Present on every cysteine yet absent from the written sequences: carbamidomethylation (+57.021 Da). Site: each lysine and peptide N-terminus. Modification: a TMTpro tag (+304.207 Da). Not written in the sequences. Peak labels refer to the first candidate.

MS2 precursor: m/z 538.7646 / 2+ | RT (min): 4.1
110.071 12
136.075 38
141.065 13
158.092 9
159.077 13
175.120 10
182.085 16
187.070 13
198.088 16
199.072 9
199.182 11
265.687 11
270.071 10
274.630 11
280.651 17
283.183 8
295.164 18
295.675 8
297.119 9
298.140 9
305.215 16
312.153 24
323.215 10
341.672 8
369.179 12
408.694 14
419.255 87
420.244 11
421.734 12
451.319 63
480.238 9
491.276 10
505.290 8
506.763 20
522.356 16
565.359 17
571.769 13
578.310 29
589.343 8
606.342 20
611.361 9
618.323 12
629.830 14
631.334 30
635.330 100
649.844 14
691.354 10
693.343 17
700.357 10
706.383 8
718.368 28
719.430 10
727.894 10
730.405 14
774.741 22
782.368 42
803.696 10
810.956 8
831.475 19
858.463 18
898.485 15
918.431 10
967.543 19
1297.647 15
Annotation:
immonium Y: 136.075
y(2): 295.164
cleaved tag: 305.215
b(1): 420.244
b(2): 491.276
prec-CH4SO(2+): 506.763
b(3): 578.310
b(4): 635.330
b(5)-CH4SO: 718.368
b(5): 782.368
First choice: DASGM[Oxidation]LY
How sure: 95%
Could also be: n/a
PTMs: oxidation on M5
Chemical formula: C40[13C]7H74N8[15N]2O16S
Calculated monoisotopic mass: 1075.5181 Da
Error: -3.2 ppm
Explained intensity: 27%
Cleavages seen: 5 of 6
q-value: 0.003
Protein match: Serine/threonine-protein kinase DCLK1 (DCLK1, O15075)
Species: Homo sapiens
Measured neutral mass: 1075.515 Da
Peptide ends: one end was not made by the enzyme

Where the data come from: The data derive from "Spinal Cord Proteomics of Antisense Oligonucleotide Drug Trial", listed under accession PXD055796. Organism(s): Homo sapiens. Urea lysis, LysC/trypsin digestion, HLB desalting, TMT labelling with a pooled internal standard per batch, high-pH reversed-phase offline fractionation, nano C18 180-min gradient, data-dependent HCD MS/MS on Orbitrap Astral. Proteins were subjected to digestion with trypsin. Note that the data were acquired on Orbitrap Astral with HCD fragmentation.